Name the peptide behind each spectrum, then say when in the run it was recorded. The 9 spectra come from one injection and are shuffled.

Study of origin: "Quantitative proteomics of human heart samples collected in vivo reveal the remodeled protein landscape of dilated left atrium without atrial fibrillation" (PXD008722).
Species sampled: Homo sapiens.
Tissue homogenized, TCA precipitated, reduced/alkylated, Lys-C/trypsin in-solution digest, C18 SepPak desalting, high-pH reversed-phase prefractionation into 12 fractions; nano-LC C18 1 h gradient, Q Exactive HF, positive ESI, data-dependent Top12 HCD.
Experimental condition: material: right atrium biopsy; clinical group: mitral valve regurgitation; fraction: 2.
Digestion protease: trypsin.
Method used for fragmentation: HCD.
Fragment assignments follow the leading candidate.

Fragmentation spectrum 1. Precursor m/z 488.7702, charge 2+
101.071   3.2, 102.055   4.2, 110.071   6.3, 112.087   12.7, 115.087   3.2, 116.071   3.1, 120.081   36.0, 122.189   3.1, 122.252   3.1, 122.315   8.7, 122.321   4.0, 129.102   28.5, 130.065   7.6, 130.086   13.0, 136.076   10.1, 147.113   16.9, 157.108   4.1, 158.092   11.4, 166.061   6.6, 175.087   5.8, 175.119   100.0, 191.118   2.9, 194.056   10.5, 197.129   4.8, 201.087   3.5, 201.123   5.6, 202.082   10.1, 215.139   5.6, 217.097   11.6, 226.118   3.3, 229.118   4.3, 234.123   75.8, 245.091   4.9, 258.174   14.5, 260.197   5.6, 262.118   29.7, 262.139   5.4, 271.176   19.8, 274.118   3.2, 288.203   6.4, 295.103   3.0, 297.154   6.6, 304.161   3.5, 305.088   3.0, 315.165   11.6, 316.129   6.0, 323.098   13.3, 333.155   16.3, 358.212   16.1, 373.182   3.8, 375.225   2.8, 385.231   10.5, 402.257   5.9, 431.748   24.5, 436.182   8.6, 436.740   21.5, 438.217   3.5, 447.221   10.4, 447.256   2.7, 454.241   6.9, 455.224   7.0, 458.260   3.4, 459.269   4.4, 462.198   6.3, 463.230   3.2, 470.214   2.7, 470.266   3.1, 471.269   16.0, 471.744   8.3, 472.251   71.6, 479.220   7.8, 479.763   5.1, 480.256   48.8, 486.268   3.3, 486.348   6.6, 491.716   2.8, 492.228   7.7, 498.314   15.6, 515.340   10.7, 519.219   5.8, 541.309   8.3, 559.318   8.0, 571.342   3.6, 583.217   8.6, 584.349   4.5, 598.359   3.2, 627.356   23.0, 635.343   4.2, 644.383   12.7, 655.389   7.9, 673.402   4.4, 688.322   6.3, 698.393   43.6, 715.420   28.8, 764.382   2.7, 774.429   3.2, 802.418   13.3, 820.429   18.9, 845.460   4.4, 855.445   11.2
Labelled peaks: y1 = 175.119; a2 = 234.123; parent-NH3 2+ = 480.256; y6-NH3 = 698.393; F immonium = 120.081; b2 = 262.118; y6 = 715.420; y7 2+ = 431.748; y5-NH3 = 627.356; b3 = 333.155; y6 2+ = 358.212; y4-NH3 = 498.314; y4 2+ = 258.174; b7 = 802.418; R-NH3 immonium = 112.087; y5 = 644.383; y1-NH3 = 158.092; y4 = 515.340; y3-NH3 = 385.231; b4 = 462.198; b3-NH3 = 316.129; y3 = 402.257; parent-H2O 2+ = 479.763; b2-NH3 = 245.091; y7-NH3 = 845.460; E immonium = 102.055; y1-H2O = 157.108; internal AE = 201.087; a7 = 774.429
Top candidate: NFAELARR
Conf.: 0.99
Not ruled out: none
tR = 20.3 min

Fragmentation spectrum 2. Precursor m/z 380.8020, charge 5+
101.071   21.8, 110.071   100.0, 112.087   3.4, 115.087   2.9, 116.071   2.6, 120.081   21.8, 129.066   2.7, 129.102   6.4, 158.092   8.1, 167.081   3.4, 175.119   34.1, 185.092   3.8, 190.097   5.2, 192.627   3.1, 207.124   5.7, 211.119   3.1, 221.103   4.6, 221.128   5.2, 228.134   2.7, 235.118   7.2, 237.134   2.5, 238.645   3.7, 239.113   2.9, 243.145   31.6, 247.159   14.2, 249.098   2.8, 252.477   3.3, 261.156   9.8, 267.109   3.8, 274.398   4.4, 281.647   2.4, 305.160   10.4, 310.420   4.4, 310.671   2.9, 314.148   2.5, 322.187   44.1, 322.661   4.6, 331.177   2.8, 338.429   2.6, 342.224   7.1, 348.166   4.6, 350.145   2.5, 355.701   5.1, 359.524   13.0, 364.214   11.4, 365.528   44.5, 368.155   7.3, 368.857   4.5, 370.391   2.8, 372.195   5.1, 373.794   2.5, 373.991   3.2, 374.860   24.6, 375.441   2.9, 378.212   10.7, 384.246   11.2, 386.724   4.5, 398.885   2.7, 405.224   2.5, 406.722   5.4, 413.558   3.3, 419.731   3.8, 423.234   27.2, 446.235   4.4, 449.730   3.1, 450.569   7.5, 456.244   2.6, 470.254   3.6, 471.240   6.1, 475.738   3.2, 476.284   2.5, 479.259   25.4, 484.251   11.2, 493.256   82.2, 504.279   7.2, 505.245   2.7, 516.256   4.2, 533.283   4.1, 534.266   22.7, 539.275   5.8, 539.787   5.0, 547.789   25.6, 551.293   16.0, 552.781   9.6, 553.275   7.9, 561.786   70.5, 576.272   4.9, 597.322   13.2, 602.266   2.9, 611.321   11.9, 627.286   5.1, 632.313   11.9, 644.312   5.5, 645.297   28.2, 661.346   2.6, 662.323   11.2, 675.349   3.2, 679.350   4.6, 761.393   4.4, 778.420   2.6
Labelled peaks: H immonium = 110.071; b8 2+ = 493.256; b9 2+ = 561.786; y2 = 322.187; y1 = 175.119; y3 = 423.234; b9 3+ = 374.860; y4-NH3 = 534.266; Q immonium = 101.071; F immonium = 120.081; y4 = 551.293; b10 2+ = 611.321; y5-NH3 = 662.323; b3 = 384.246; b8-H2O 2+ = 484.251; b6 2+ = 378.212; y2-NH3 = 305.160; b4 2+ = 261.156; b9-H2O 2+ = 552.781; y1-NH3 = 158.092; b9-NH3 2+ = 553.275; b11 3+ = 450.569; internal HTE = 368.155; internal HP = 235.118; b4-NH3 = 504.279; internal HP-CO = 207.124; internal HT-H2O = 221.103; y5 = 679.350; y6-NH3 = 761.393; y4-H2O = 533.283; b7-H2O 2+ = 419.731; internal EH = 267.109; R-NH3 immonium = 112.087; b6 3+ = 252.477; b11 2+ = 675.349; b3 2+ = 192.627; b2-NH3 = 211.119; y7-NH3 2+ = 449.730; internal PHTEH = 602.266; internal HT = 239.113; y5-H2O 2+ = 331.177; internal EH-H2O = 249.098; internal VQ = 228.134; y6 = 778.420; y5-H2O = 661.346; y3-H2O = 405.224; internal HV = 237.134; internal HTE-H2O = 350.145
Top candidate: ARRHPHTEHVQQTFR
Conf.: 0.99
Not ruled out: none
tR = 6.4 min

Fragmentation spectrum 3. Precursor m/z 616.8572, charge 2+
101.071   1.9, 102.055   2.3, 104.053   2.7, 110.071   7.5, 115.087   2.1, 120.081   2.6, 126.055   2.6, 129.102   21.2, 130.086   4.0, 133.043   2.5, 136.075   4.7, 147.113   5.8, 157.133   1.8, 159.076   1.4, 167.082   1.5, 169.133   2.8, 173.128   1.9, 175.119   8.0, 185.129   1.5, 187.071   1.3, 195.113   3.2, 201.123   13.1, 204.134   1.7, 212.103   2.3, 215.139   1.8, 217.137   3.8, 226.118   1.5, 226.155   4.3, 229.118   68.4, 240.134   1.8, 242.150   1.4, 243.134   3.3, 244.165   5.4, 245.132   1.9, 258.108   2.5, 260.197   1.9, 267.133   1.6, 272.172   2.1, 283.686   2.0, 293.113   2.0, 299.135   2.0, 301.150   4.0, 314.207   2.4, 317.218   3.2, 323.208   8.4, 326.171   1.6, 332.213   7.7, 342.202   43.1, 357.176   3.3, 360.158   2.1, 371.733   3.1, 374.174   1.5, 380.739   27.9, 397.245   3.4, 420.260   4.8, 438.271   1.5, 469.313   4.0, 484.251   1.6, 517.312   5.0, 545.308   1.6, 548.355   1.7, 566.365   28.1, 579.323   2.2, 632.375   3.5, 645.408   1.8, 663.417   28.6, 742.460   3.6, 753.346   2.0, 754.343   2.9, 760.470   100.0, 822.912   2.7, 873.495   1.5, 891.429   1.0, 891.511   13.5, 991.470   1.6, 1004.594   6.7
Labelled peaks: y7 = 760.470; b2 = 229.118; b3 = 342.202; y6 = 663.417; y5 = 566.365; y7 2+ = 380.739; y1-H2O = 129.102; y8 = 891.511; a2 = 201.123; internal PPK = 323.208; y6 2+ = 332.213; y9 = 1004.594; y1 = 147.113; y2 = 244.165; internal PPPPK = 517.312; internal PPPK = 420.260; y2-H2O = 226.155; y4 = 469.313; y1-NH3 = 130.086; internal IM-CO = 217.137; internal EI = 243.134; internal PP = 195.113; M immonium = 104.053; a3 = 314.207; E immonium = 102.055; y5 2+ = 283.686; internal IM = 245.132; internal EI-CO = 215.139; internal EIM = 374.174
Top candidate: VEIMPPPPKPK
Conf.: 0.99
Not ruled out: none
tR = 24.9 min

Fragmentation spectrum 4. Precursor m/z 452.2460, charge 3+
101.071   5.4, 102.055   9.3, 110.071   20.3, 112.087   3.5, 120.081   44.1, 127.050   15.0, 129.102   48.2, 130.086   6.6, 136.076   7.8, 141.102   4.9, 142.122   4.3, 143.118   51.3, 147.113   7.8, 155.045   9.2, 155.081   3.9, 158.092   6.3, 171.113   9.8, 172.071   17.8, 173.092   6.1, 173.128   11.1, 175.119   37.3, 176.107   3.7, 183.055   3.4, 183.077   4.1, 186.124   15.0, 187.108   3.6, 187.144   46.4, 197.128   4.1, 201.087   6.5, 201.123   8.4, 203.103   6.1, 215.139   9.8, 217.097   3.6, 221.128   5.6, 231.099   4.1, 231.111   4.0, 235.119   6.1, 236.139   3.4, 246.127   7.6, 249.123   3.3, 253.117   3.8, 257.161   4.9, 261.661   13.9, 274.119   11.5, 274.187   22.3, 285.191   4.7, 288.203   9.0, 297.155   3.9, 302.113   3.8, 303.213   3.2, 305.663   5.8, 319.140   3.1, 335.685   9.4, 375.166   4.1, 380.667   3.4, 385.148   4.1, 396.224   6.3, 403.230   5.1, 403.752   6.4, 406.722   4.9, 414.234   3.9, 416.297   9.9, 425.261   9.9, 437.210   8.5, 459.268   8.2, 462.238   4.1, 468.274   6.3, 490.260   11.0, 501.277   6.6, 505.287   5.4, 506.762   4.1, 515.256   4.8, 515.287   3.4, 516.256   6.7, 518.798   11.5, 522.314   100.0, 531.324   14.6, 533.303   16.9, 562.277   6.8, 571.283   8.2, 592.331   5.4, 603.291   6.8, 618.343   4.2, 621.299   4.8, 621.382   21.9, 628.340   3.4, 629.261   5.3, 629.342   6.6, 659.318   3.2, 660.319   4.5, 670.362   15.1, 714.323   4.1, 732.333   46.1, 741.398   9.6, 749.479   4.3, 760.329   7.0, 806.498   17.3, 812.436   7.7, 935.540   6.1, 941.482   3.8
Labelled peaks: y4 = 522.314; F immonium = 120.081; y1 = 175.119; y5 = 621.382; H immonium = 110.071; b2 = 172.071; y7 = 806.498; y4 2+ = 261.661; y9 2+ = 518.798; y3 = 425.261; E immonium = 102.055; b2-NH3 = 155.045; y2 = 288.203; y8-H2O 2+ = 459.268; y7 2+ = 403.752; y8 2+ = 468.274; y1-NH3 = 158.092; y8 = 935.540; y10 2+ = 592.331; y4-NH3 = 505.287; internal GKV = 285.191; y6 = 749.479; internal EGKV = 414.234; b3-NH3 = 302.113; R-NH3 immonium = 112.087; b3 = 319.140
Top candidate: GNFTEGKVPHIR
Conf.: 0.99
Not ruled out: none
tR = 22.8 min

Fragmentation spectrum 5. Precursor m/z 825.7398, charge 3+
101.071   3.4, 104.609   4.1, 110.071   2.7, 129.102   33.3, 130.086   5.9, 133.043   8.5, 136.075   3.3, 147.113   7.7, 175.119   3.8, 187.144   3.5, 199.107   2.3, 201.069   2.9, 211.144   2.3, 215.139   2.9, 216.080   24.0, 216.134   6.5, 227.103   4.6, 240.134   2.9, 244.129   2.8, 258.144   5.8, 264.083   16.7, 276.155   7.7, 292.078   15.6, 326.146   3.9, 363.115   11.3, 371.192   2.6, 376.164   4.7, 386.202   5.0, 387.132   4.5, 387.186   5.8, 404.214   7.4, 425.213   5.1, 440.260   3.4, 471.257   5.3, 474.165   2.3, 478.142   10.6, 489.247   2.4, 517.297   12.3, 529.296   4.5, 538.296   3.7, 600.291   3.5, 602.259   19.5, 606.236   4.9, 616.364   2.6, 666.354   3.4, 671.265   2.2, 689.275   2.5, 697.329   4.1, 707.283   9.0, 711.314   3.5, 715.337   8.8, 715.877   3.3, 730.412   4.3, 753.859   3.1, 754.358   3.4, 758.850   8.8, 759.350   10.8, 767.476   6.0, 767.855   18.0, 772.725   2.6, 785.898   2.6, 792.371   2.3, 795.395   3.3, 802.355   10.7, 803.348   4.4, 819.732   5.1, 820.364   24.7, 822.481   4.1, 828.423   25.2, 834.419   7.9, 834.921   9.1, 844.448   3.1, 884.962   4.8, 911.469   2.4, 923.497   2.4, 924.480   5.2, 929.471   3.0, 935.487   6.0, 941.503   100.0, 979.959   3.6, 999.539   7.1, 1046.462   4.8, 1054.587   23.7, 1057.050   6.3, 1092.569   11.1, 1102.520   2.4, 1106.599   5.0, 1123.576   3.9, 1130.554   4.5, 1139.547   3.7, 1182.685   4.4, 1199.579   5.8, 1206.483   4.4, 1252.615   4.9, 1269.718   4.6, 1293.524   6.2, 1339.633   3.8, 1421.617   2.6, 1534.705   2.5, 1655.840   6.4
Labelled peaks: y8 = 941.503; y1-H2O = 129.102; y14 2+ = 828.423; b7 = 820.364; y9 = 1054.587; internal PEC(+57.02)SK = 602.259; b13 2+ = 767.855; a2 = 264.083; b2 = 292.078; y4 = 517.297; b3 = 363.115; y19 2+ = 1092.569; b13-H2O 2+ 13C = 759.350; b7-H2O = 802.355; b4 = 478.142; b6 = 707.283; b13-H2O 2+ = 758.850; a1 = 133.043; y1 = 147.113; y2 = 276.155; y3 = 404.214; y17 2+ = 999.539; internal SK = 216.134; y14 = 1655.840; y18 2+ = 1057.050; b11 = 1293.524; y16 2+ = 935.487; y1-NH3 = 130.086; y2-H2O = 258.144; y3-NH3 = 387.186; y8 2+ = 471.257; y8-NH3 = 924.480; parent-H2O 3+ = 819.732; internal PNNV = 425.213; y3-H2O = 386.202; b5 = 606.236; b9 = 1046.462; y15 2+ = 884.962; internal C(+57.02)SK = 376.164; internal PE = 227.103; y11 = 1269.718; internal PEC(+57.02) = 387.132; b10 = 1206.483; b7-NH3 = 803.348; y10 = 1182.685; y6 = 730.412; internal PNN = 326.146; internal PNNVL = 538.296; b17 2+ = 979.959; internal TL-CO = 187.144; b12 2+ = 711.314; internal PNNVLQ = 666.354; Q immonium = 101.071; y7 = 844.448; internal TL = 215.139; internal DK = 244.129; b12 = 1421.617; y5 = 616.364; internal LQE = 371.192; b6-H2O = 689.275; b13 = 1534.705; internal C(+57.02)SKL = 489.247; y8-H2O = 923.497; internal PEC(+57.02)S = 474.165; a7 = 792.371; internal PE-CO = 199.107; internal LP = 211.144
Top candidate: C(+57.02)MADKTLPEC(+57.02)SKLPNNVLQEK
Conf.: 0.99
Not ruled out: none
tR = 35.4 min

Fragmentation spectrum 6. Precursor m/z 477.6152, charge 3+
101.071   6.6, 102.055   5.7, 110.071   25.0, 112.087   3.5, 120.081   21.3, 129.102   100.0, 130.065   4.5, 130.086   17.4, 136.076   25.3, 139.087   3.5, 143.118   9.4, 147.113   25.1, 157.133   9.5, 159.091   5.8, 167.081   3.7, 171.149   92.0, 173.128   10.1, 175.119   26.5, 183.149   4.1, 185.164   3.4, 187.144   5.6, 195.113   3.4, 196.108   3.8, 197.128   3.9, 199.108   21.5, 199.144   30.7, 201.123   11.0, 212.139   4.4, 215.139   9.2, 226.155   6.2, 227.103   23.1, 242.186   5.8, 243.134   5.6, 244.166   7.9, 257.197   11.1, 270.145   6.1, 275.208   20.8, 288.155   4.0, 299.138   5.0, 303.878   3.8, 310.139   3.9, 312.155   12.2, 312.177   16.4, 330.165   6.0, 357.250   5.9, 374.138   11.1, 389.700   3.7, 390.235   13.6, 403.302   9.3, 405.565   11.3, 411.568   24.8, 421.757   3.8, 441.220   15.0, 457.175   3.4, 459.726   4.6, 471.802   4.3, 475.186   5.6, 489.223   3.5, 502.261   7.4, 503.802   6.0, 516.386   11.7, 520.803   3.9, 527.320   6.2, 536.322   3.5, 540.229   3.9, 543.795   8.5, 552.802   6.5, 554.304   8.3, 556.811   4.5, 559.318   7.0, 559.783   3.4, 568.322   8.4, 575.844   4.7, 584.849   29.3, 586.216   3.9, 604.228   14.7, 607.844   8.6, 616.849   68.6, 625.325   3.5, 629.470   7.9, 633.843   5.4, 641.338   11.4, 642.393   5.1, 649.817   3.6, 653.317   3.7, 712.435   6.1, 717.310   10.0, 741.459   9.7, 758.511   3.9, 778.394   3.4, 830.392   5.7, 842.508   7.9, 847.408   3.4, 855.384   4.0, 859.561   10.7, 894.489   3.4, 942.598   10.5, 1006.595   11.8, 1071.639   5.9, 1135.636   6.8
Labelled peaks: y1-H2O = 129.102; a2 = 171.149; y10 2+ = 616.849; b2 = 199.144; y10-CH4SO 2+ = 584.849; y1 = 147.113; y10 3+ = 411.568; y2 = 275.208; y1-NH3 = 130.086; internal PEM(+15.99)TE = 604.228; y8 = 1006.595; y4 = 516.386; y2-H2O = 257.197; internal PEM(+15.99) = 374.138; y7 = 859.561; y8-CH4SO = 942.598; internal PEM(+15.99)TEI = 717.310; y3 = 403.302; y10-H2O 2+ = 607.844; y9 2+ = 568.322; y5 = 629.470; y9-H2O 2+ = 559.318; y9 = 1135.636; y8 2+ = 503.802; y9-CH4SO = 1071.639; E immonium = 102.055; internal PEM(+15.99)T = 475.186; y8-CH4SO 2+ = 471.802; y6 = 758.511; y9-CH4SO 2+ = 536.322
Top candidate: VVPEM(+15.99)TEILKKK
Conf.: 0.99
Not ruled out: none
tR = 19.0 min

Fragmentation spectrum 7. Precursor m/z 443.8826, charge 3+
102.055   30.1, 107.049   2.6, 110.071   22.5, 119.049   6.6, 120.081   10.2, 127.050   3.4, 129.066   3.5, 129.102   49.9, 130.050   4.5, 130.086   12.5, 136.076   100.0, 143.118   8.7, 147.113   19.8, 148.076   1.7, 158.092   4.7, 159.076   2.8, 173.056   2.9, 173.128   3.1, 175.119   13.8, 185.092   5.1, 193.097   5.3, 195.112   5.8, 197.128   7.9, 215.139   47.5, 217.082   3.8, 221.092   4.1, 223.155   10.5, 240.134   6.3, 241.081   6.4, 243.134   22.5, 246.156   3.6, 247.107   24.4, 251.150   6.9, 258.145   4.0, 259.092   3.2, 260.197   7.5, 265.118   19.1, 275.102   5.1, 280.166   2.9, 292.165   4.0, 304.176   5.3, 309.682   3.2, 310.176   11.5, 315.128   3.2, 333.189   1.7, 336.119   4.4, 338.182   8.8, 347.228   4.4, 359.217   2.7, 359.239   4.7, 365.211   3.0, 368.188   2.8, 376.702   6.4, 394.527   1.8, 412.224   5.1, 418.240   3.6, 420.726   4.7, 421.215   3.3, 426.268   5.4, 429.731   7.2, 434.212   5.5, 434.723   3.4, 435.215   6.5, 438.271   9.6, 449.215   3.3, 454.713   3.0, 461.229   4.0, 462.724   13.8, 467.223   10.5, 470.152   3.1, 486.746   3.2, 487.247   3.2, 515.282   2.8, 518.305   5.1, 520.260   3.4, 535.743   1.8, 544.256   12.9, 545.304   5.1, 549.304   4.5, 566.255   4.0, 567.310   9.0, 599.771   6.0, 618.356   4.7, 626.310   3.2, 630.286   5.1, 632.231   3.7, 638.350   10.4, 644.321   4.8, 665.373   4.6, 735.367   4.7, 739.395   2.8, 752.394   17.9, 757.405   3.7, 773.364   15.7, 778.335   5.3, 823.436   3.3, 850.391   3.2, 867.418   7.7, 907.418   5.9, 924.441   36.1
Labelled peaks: Y immonium = 136.076; y1-H2O = 129.102; a2 = 215.139; y8 = 924.441; E immonium = 102.055; b2 = 243.134; y1 = 147.113; y6 = 752.394; y8 2+ = 462.724; y9 2+ = 544.256; y1-NH3 = 130.086; y2 = 310.176; y5 = 638.350; y3 = 438.271; y4 = 567.310; y7 = 867.418; y6 2+ = 376.702; internal EK-H2O = 240.134; y10-H2O 2+ = 599.771; y8-NH3 = 907.418; y7 2+ = 434.212; internal YG-CO = 193.097; y6-NH3 = 735.367; y4-H2O = 549.304; internal YGD = 336.119; internal YG = 221.092; internal EK = 258.145; y2-H2O = 292.165; y7-NH3 = 850.391; internal NAE = 315.128; internal GD = 173.056; y6-NH3 2+ = 368.188; y9-NH3 2+ = 535.743
Top candidate: LEYGDNAEKYK
Conf.: 0.99
Not ruled out: none
tR = 18.1 min

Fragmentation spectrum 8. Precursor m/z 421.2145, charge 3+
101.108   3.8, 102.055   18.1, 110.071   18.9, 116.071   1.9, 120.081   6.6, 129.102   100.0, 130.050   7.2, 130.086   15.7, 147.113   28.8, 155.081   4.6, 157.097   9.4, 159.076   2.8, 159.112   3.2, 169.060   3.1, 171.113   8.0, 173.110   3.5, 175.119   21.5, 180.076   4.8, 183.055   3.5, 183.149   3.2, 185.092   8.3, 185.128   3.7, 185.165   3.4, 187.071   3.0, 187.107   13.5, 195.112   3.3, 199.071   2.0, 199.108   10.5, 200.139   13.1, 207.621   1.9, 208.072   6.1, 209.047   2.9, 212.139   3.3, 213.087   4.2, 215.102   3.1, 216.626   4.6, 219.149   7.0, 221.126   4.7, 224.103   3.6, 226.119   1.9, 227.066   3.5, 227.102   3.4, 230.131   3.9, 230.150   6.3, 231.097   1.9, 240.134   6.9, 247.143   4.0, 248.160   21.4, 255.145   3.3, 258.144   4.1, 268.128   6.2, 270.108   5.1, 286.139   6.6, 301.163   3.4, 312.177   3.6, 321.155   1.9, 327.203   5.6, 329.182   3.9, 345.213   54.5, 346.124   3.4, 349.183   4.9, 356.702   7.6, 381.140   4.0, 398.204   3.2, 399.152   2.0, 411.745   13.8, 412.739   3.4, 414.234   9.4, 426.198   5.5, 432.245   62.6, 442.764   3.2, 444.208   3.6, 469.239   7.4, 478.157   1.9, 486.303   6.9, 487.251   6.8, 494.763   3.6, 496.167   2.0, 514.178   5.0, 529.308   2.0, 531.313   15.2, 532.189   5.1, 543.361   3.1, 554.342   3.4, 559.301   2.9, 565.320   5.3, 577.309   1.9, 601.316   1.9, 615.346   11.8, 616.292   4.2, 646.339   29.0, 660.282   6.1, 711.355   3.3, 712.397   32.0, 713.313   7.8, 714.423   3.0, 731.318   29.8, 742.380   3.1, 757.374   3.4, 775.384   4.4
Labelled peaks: y1-H2O = 129.102; y4 = 432.245; y3 = 345.213; b7 = 731.318; y6 = 646.339; y1 = 147.113; y2 = 248.160; E immonium = 102.055; y1-NH3 = 130.086; y5 = 531.313; internal VS = 187.107; b2 = 200.139; internal PT = 199.108; y4-H2O = 414.234; b4-NH3 2+ = 185.092; internal PT-CO = 171.113; b7-H2O = 713.313; b5-H2O = 469.239; internal KE-H2O = 240.134; b5 = 487.251; internal SPT = 286.139; y2-H2O = 230.150; internal SPT-H2O = 268.128; y3-H2O = 327.203; y4 2+ = 216.626; y7 = 775.384; internal TE-H2O = 213.087; b6 = 616.292; internal KE = 258.144; b3 = 329.182; K immonium = 101.108; y3 2+ = 173.110; internal TED = 346.124; y7-H2O = 757.374; internal VS-CO = 159.112; internal EG-H2O = 169.060; internal DV = 215.102; internal EG = 187.071; internal GT = 159.076; y2-NH3 2+ = 116.071; y4-H2O 2+ = 207.621; internal TE = 231.097
Top candidate: AKEGTEDVSPTK
Conf.: 0.99
Not ruled out: none
tR = 8.0 min

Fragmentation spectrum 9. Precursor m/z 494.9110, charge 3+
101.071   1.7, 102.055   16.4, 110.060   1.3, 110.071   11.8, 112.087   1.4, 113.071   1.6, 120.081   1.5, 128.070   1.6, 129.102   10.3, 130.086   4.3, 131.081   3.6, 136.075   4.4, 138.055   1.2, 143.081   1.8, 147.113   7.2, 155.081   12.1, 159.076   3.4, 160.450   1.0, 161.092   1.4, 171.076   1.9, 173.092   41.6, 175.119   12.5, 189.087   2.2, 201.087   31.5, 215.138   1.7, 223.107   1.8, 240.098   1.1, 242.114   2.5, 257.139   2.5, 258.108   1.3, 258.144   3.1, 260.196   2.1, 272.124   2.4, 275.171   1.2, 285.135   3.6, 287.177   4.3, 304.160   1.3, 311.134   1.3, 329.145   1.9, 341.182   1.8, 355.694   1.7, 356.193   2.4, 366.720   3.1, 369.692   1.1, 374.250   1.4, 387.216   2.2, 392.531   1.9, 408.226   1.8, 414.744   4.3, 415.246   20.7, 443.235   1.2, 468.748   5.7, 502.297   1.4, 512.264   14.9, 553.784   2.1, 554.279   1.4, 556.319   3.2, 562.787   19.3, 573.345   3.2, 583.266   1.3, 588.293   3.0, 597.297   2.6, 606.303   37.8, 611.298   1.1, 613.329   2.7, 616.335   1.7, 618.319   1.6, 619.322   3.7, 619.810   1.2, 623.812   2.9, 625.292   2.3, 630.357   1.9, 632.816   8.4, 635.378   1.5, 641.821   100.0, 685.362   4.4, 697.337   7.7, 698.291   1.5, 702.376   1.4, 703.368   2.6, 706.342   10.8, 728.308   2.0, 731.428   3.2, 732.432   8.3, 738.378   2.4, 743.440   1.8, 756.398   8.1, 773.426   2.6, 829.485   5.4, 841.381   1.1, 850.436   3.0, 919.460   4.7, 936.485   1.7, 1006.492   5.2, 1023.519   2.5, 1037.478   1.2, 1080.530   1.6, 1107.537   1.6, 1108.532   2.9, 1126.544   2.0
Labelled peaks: y11 2+ = 641.821; a2 = 173.092; y10 2+ = 606.303; b2 = 201.087; y9 2+ = 562.787; E immonium = 102.055; y8 2+ = 512.264; y1 = 175.119; y12 2+ = 706.342; y11-H2O 2+ = 632.816; y6-NH3 = 756.398; y12-H2O 2+ = 697.337; y7 2+ = 468.748; y8-NH3 = 1006.492; y7-NH3 = 919.460; y5-NH3 = 685.362; Y immonium = 136.075; y4 2+ = 287.177; internal AS-CO = 131.081; internal AS = 159.076; y4-NH3 = 556.319; y4 = 573.345; y10-H2O 2+ = 597.297; y6 = 773.426; y8 = 1023.519; b3 = 272.124; internal ST = 189.087; y6 2+ = 387.216; y9-H2O 2+ = 553.784; internal ST-H2O = 171.076; y7 = 936.485; y9-NH3 = 1107.537; y9-NH3 2+ = 554.279; R-NH3 immonium = 112.087; internal ST-CO = 161.092; y2 = 304.160; y3-NH3 = 443.235
Top candidate: AEASTSYAELRER
Conf.: 0.99
Not ruled out: none
tR = 20.1 min